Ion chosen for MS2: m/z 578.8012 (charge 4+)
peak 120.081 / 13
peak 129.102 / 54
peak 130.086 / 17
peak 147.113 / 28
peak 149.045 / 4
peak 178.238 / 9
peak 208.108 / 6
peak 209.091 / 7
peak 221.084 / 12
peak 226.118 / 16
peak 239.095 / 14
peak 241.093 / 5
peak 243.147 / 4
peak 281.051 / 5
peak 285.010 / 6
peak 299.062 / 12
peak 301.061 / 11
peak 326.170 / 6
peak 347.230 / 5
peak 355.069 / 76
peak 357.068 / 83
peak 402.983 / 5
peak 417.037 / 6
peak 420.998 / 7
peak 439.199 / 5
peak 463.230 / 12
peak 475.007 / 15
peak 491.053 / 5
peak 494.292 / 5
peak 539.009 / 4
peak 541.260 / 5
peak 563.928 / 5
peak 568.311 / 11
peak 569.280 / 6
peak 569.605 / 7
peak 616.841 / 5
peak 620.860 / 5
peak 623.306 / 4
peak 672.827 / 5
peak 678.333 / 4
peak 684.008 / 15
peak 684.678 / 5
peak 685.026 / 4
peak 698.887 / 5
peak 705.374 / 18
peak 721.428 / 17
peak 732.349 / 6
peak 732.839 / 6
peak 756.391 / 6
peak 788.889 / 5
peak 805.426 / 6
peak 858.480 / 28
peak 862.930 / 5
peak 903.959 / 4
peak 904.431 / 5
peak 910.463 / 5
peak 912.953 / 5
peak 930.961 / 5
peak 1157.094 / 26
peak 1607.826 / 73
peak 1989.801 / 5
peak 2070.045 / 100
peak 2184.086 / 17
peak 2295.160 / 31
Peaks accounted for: [(2070.045, "y17"), (1607.826, "y13"), (129.102, "y1-H2O"), (858.480, "y7"), (147.113, "y1"), (705.374, "b6"), (130.086, "y1-NH3"), (721.428, "y6"), (2184.086, "y18"), (226.118, "b2-NH3"), (120.081, "Imm-F"), (463.230, "internal PLDH"), (568.311, "b5"), (569.280, "b14+++"), (326.170, "internal PLD"), (494.292, "y4"), (439.199, "internal YFQ"), (347.230, "y3"), (616.841, "y10++"), (678.333, "b11++"), (243.147, "b2")]
Peptide call: KNPLDHPDYFQVHNLFTVK (secure, 99%)
Modified residues: none
Calculated monoisotopic mass: 2311.1750 Da
Error: +0.3 ppm
Bonds covered: 12 of 18
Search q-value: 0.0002
Taxon: Trichoplusia ni
Order not shown by the fragments: P3-D5, P7-Y9, F10-Q11, T17-V18

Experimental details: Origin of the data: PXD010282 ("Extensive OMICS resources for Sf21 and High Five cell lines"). Organisms in this study: Spodoptera frugiperda and Trichoplusia ni. Sample conditions: strain: High Five; material: cells; extract: tryptic peptides, high pH reversed-phase prefractionated; method: MaxQuant Andromeda peak list, HCD FTMS. The protease used was trypsin. Fragment m/z values are singly charged equivalents where a charge could be assigned, and as recorded otherwise.